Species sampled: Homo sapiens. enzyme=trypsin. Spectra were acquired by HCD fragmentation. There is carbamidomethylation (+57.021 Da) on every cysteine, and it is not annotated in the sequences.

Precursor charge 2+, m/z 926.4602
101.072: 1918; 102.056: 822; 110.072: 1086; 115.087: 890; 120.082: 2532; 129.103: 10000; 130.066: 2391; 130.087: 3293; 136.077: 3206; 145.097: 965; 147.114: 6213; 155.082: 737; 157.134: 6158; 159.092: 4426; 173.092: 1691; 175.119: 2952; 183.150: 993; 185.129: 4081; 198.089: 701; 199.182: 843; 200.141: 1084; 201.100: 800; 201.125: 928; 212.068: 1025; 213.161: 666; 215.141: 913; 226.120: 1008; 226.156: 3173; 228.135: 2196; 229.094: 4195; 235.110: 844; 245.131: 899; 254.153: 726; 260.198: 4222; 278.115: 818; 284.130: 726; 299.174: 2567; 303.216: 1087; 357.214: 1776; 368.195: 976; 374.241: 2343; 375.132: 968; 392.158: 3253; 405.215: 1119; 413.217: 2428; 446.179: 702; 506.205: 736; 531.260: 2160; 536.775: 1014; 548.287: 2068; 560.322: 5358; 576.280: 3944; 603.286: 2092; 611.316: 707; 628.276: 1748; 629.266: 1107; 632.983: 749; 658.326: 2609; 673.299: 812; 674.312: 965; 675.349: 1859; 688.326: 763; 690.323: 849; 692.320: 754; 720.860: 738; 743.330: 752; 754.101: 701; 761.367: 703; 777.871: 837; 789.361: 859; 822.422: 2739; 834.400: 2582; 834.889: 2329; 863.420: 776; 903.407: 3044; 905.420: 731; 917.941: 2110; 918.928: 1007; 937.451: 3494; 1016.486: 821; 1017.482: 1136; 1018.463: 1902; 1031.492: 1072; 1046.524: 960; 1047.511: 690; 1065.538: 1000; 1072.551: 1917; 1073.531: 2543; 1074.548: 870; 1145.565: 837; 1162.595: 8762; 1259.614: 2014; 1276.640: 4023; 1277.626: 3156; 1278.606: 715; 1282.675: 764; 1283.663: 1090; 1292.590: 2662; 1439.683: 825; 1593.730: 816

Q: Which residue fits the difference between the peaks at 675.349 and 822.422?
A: Peak-to-peak difference 147.073; matches phenylalanine (F), residue mass 147.068.

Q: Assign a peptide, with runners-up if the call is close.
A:
1) AINNYNPKDFDWNLK [firm]

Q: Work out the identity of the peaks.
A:
- imm(F), 120.082
- y1-H2O, 129.103
- y1-NH3, 130.087
- imm(Y), 136.077
- y1, 147.114
- a2, 157.134
- imm(W), 159.092
- b2, 185.129
- int. IN-CO, 200.141
- int. NN-CO, 201.100
- int. PK, 226.156
- int. IN, 228.135
- int. NN, 229.094
- y2, 260.198
- int. NY, 278.115
- b3, 299.174
- y3-NH3, 357.214
- y3, 374.241
- int. NNY, 392.158
- b4, 413.217
- int. NNYN, 506.205
- a5, 548.287
- y4, 560.322
- b5, 576.280
- y5-NH3, 658.326
- b6-NH3, 673.299
- y5, 675.349
- b6, 690.323
- int. PKDFDW, 789.361
- y6, 822.422
- y13²⁺, 834.400
- p-NH3²⁺, 917.941
- y7, 937.451
- y8, 1065.538
- y9-NH3, 1145.565
- y9, 1162.595
- y10-NH3, 1259.614
- y10, 1276.640
- b11, 1292.590
- y11, 1439.683